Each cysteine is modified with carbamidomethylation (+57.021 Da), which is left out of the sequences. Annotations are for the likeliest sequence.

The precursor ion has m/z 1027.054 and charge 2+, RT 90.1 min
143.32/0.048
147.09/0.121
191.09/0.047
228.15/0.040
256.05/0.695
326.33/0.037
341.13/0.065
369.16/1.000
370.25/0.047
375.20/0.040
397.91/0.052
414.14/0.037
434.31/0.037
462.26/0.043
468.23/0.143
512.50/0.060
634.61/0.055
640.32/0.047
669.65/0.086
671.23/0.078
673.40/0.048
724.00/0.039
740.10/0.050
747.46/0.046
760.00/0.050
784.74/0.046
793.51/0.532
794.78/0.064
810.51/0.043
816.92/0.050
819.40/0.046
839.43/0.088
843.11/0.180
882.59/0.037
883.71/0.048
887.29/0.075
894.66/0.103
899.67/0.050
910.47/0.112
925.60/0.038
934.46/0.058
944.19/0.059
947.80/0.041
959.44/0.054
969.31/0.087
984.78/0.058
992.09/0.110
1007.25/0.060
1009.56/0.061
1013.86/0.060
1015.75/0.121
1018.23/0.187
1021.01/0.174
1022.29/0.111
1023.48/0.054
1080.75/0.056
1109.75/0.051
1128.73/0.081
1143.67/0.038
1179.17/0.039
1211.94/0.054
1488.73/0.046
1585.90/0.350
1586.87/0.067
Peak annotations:
mz,ion
375.20,y3 +SLR
512.50,y4 +H
640.32,y5 +Q
839.43,y7 +QA
910.47,y8 +A
1009.56,y9 +V
1080.75,y10 +A
1488.73,y14
1585.90,y15 +P
793.51,y15²⁺
843.11,y16²⁺ +V
899.67,y17²⁺ +I
256.05,b2 +(carb)-VI
369.16,b3 +I
468.23,b4 +V
1143.67,b11
228.15,a2
341.13,a3
1018.23,prec-H2O²⁺
370.25,b3 13C
1586.87,y15 13C
Plausible peptides: {"(carb)-VIIVPGYGMAVAQAQHSLR": "good"}
PTMs: carbamylation on the N-terminus
Backbone bonds with an ion: 11 of 18
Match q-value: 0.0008
Source protein: NAD(P) transhydrogenase subunit beta (pntB, A0A1S1P869)
Taxon: Methylorubrum extorquens
Measured neutral mass: 2052.093 Da
Order not shown by the fragments: V1-I2, G6-M9, Q13-A14, S17-R19

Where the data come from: Taxon: Methylorubrum extorquens PA1. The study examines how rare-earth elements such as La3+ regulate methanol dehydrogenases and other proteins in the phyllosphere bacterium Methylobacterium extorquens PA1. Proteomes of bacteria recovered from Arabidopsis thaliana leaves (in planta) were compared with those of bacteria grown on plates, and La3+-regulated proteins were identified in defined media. Cells lysed in 8 M urea by sonication, reduced with TCEP, alkylated with iodoacetamide, trypsin-digested, C18-desalted; nanoLC on a 50 cm EASY-Spray C18 column, Orbitrap Fusion DDA top-speed with HCD and ion-trap MS2. Sample conditions: strain: PA1; material: bacterial cells; setting: in planta (Arabidopsis thaliana phyllosphere). Proteins were subjected to digestion with trypsin. Acquisition: HCD on Orbitrap Fusion. The fragment scans are low resolution (about ±0.5 m/z).